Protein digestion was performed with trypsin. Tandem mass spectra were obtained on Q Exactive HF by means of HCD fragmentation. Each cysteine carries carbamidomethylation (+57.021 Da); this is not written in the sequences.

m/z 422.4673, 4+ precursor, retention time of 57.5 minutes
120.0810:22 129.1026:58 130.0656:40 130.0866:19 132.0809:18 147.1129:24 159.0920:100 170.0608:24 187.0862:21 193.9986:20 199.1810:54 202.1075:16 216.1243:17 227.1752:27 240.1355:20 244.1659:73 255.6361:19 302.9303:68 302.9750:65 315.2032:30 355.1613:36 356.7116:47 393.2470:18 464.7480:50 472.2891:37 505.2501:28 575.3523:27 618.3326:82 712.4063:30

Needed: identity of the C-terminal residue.
The residue is lysine (K).

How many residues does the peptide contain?
Peptide length = 14 residues.

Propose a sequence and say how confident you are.
EKDLSWSEHLFAPK
Reliability: 99%

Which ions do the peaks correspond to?
159.0920,immonium W
244.1659,y2
129.1026,y1-H2O
464.7480,y8(2+)
356.7116,y6(2+)
355.1613,b3-H2O
712.4063,y6
315.2032,y3
575.3523,y5
147.1129,y1
120.0810,immonium F
187.0862,b3(2+)
240.1355,b2-H2O
130.0866,y1-NH3

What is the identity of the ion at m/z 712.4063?
m/z 712.4063 is identified as y6, representing the last 6 residues (HLFAPK), charge 1+.

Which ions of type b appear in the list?
b3.

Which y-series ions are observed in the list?
y1, y2, y3, y5, y6 and y8.

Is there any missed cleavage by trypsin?
Yes, 1; the enzyme did not cut after K2.